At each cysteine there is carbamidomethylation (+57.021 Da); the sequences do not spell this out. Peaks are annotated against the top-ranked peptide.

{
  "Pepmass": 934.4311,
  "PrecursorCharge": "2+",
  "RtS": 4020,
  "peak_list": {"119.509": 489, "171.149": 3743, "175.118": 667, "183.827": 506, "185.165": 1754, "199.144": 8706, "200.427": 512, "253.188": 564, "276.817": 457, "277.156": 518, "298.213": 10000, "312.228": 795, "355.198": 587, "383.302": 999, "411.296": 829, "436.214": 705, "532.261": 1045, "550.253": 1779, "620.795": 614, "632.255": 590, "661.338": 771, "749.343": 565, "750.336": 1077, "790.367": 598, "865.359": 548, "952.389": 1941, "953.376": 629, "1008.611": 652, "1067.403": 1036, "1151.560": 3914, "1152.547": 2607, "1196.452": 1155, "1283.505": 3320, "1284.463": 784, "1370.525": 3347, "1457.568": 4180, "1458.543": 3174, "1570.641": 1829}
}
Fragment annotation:
b3+	298.213
b2+	199.144
y14+	1457.568
a2+	171.149
y13+	1370.525
y12+	1283.505
y9+	952.389
y15+	1570.641
y5+	550.253
y11+	1196.452
y7+	750.336
y10+	1067.403
a4+	383.302
b4+	411.296
int VVI	312.228
y4+	436.214
y1+	175.118
y8+	865.359
ID: VVVISSSEDSDAENSSSR (99%)
Modifications: none
Elemental formula: C73H122N22O35
Species: Homo sapiens
Neutral mass: 1866.848 Da
Stretches of unproven order: A12-E13

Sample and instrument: Sample: Homo sapiens. Digestion: trypsin. The peptide ions were fragmented by HCD.